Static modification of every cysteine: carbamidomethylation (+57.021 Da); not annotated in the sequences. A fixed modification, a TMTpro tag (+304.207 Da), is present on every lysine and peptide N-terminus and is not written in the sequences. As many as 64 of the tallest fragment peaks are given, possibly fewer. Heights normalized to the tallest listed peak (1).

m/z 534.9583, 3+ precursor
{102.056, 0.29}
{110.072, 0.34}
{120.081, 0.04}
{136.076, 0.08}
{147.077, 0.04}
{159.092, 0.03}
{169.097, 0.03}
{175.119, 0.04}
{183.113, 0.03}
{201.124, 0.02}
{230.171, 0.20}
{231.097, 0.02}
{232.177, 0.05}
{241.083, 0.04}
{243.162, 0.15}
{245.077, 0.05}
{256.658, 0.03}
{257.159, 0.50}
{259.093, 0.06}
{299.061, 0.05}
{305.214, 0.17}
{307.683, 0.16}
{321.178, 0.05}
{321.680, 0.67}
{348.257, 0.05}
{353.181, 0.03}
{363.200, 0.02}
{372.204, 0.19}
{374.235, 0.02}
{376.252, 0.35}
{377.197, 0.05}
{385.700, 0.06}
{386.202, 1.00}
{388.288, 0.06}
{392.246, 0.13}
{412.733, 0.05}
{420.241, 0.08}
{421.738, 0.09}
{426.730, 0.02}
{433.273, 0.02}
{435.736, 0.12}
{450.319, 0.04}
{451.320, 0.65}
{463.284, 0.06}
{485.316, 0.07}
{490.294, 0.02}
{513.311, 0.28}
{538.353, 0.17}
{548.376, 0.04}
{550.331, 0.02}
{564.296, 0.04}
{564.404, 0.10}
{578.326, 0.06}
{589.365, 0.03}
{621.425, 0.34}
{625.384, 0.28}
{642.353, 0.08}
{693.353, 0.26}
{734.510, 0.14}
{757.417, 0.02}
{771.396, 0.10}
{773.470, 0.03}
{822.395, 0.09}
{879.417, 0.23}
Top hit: SWDEGVSSK
Reliability: 99%
Modifications: only the fixed ones | Molecular formula: C58[13C]14H113N13[15N]4O23 | Calculated monoisotopic mass: 1601.8546 Da | Precursor mass error: -1.0 ppm | Cleavages seen: 8 of 8 | Observed mass: 1601.853 Da
Ions assigned:
{102.056, 0.29} (imm(E))
{110.072, 0.34} (?)
{120.081, 0.04} (?)
{136.076, 0.08} (?)
{147.077, 0.04} (?)
{159.092, 0.03} (imm(W))
{169.097, 0.03} (?)
{175.119, 0.04} (?)
{183.113, 0.03} (?)
{201.124, 0.02} (?)
{230.171, 0.20} (?)
{231.097, 0.02} (?)
{232.177, 0.05} (?)
{241.083, 0.04} (?)
{243.162, 0.15} (?)
{245.077, 0.05} (?)
{256.658, 0.03} (?)
{257.159, 0.50} (?)
{259.093, 0.06} (?)
{299.061, 0.05} (?)
{305.214, 0.17} (cleaved tag)
{307.683, 0.16} (?)
{321.178, 0.05} (?)
{321.680, 0.67} (?)
{348.257, 0.05} (?)
{353.181, 0.03} (?)
{363.200, 0.02} (?)
{372.204, 0.19} (?)
{374.235, 0.02} (?)
{376.252, 0.35} (?)
{377.197, 0.05} (?)
{385.700, 0.06} (?)
{386.202, 1.00} (?)
{388.288, 0.06} (?)
{392.246, 0.13} (b1)
{412.733, 0.05} (?)
{420.241, 0.08} (?)
{421.738, 0.09} (?)
{426.730, 0.02} (?)
{433.273, 0.02} (?)
{435.736, 0.12} (?)
{450.319, 0.04} (?)
{451.320, 0.65} (y1)
{463.284, 0.06} (?)
{485.316, 0.07} (?)
{490.294, 0.02} (?)
{513.311, 0.28} (?)
{538.353, 0.17} (y2)
{548.376, 0.04} (?)
{550.331, 0.02} (a2)
{564.296, 0.04} (?)
{564.404, 0.10} (?)
{578.326, 0.06} (b2)
{589.365, 0.03} (?)
{621.425, 0.34} (?)
{625.384, 0.28} (y3)
{642.353, 0.08} (?)
{693.353, 0.26} (b3)
{734.510, 0.14} (?)
{757.417, 0.02} (?)
{771.396, 0.10} (?)
{773.470, 0.03} (?)
{822.395, 0.09} (b4)
{879.417, 0.23} (b5)
Another precursor seems to contribute: AHEEVLGLK (3+, m/z 535.33): b2 (513.311), y2 (564.404), y3 (621.425), b3 (642.353), y4 (734.510), b4 (771.396)

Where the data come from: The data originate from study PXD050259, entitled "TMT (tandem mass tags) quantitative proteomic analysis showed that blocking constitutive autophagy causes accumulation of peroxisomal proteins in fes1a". This sample is of Arabidopsis thaliana origin. Proteolysis: trypsin. How were the spectra acquired? On Q Exactive HF, using HCD.